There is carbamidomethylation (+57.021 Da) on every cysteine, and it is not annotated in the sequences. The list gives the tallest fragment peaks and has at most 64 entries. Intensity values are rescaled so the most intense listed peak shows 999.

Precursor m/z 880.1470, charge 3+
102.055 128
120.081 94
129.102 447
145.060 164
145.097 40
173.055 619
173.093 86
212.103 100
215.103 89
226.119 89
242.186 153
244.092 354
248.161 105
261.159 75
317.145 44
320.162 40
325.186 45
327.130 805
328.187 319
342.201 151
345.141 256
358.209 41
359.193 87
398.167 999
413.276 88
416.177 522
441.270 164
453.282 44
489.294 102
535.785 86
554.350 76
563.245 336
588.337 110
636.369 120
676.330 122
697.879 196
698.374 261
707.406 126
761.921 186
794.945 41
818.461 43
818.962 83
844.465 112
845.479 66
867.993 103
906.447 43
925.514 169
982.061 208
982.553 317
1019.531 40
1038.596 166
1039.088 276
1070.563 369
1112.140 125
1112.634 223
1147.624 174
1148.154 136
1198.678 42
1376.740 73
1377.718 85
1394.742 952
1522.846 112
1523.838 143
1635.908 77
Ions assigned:
248.161,y2
636.369,y5
707.406,y6
844.465,y7
1070.563,y9
535.785,y9^2+
1394.742,y12
697.879,y12^2+
1522.846,y13
761.921,y13^2+
1635.908,y14
818.461,y14^2+
867.993,y15^2+
925.514,y16^2+
982.061,y17^2+
1038.596,y18^2+
1112.140,y19^2+
173.055,b1
244.092,b2
345.141,b3
416.177,b4
563.245,b5
676.330,b6
129.102,y1-H2O
358.209,y3-H2O
359.193,y3-NH3
1376.740,y12-H2O
1377.718,y12-NH3
327.130,b3-H2O
398.167,b4-H2O
145.060,a1
317.145,a3
145.097,internal AT-CO
173.093,internal AT
212.103,internal PN
215.103,internal DV
242.186,internal LK
261.159,internal FL
320.162,internal TAF
325.186,internal PNL
328.187,internal LDV
342.201,internal LLD
441.270,internal LLDV
453.282,internal LKPN
102.055,Imm-E
120.081,Imm-F
818.962,y14^2+ isotope
1039.088,y18^2+ isotope
1112.634,y19^2+ isotope
1523.838,y13 isotope
ID: [Carbamyl]-EATAFLLDVLKPNLPEHAFLQTK, very likely
PTMs: carbamylation on the N-terminus | Chemical formula: C122H192N30O35 | Calculated mass: 2637.4166 Da | Explained intensity: 87% | Backbone bonds with an ion: 16 of 22 | Neutral mass: 2637.419 Da

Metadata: For digestion, trypsin was used. Instrument = Q Exactive.